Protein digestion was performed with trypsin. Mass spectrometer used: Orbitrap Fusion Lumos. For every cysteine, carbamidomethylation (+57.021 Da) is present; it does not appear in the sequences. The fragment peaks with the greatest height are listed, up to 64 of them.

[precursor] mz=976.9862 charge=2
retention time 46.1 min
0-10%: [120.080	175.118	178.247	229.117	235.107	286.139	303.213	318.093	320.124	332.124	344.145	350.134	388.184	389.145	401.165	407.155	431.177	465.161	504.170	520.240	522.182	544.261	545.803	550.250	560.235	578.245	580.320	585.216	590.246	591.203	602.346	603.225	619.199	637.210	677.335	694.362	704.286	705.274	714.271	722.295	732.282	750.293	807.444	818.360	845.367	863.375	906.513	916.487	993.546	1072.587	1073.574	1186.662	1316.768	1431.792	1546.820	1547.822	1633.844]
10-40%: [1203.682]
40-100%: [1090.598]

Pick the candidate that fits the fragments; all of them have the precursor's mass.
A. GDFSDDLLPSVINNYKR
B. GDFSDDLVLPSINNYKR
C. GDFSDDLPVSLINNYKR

A, namely GDFSDDLLPSVINNYKR. Matched fragment ions of the b and y series: 21 for A, 16 for B and 16 for C.

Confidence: very high
Annotation:
  120.080 immonium F
  175.118 y(1)
  229.117 DL internal
  235.107 FS internal
  303.213 y(2)
  318.093 SDD internal
  320.124 b(3)
  332.124 DFS-H2O internal
  344.145 DDL internal
  350.134 DFS internal
  389.145 b(4)-H2O
  407.155 b(4)
  431.177 SDDL internal
  465.161 DFSD internal
  504.170 b(5)-H2O
  522.182 b(5)
  545.803 y(9)++
  580.320 y(4)
  602.346 y(10)++
  619.199 b(6)-H2O
  637.210 b(6)
  677.335 y(5)-NH3
  694.362 y(5)
  722.295 a(7)
  732.282 b(7)-H2O
  750.293 b(7)
  807.444 y(6)
  845.367 b(8)-H2O
  863.375 b(8)
  906.513 y(7)
  993.546 y(8)
  1072.587 y(9)-H2O
  1073.574 y(9)-NH3
  1090.598 y(9)
  1186.662 y(10)-NH3
  1203.682 y(10)
  1316.768 y(11)
  1431.792 y(12)
  1546.820 y(13)
  1547.822 y(13) M+1
  1633.844 y(14)